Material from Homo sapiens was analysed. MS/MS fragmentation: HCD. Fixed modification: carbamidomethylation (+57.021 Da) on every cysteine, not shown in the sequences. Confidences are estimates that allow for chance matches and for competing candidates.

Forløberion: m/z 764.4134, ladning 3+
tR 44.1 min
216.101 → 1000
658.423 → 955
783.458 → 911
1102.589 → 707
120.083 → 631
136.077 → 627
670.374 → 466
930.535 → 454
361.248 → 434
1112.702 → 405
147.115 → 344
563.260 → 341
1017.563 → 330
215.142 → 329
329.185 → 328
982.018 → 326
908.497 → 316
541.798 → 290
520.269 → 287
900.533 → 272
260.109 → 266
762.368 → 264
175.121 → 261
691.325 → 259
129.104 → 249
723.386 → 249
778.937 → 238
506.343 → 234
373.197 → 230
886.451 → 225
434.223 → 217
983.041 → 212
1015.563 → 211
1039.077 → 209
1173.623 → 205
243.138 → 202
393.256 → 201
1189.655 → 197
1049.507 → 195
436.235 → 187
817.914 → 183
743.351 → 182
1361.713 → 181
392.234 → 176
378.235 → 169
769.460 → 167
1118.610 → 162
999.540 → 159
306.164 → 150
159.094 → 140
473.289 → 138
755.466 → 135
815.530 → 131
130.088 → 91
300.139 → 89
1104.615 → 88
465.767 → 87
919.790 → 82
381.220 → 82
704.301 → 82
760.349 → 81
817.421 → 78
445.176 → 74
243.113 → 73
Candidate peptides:
* PTKKSQIFSTASDNQPTVTIK 0.90
Elemental formula: C100H167N27O34; Theoretical neutral mass: 2290.2169 Da; Intensity explained: 43%; Cleavages seen: 11 of 20; Protein's organism: Homo sapiens; Order not shown by the fragments: P1-K3, K4-I7, N14-Q15, P16-V18, T19-I20
Ions assigned:
* 120.083 = Imm-F
* 129.104 = y(1)-H2O
* 130.088 = y(1)-NH3
* 147.115 = y(1)
* 329.185 = internal-SQI
* 361.248 = y(3)
* 392.234 = b(7)²⁺
* 465.767 = b(8)²⁺
* 658.423 = y(6)
* 769.460 = y(7)-NH3
* 783.458 = b(7)
* 817.421 = b(15)²⁺
* 900.533 = y(8)
* 930.535 = b(8)
* 983.041 = y(18)²⁺
* 1015.563 = y(9)
* 1017.563 = b(9)
* 1102.589 = y(10)
* 1118.610 = b(10)
* 1173.623 = y(11)
* 1189.655 = b(11)
* 1361.713 = y(13)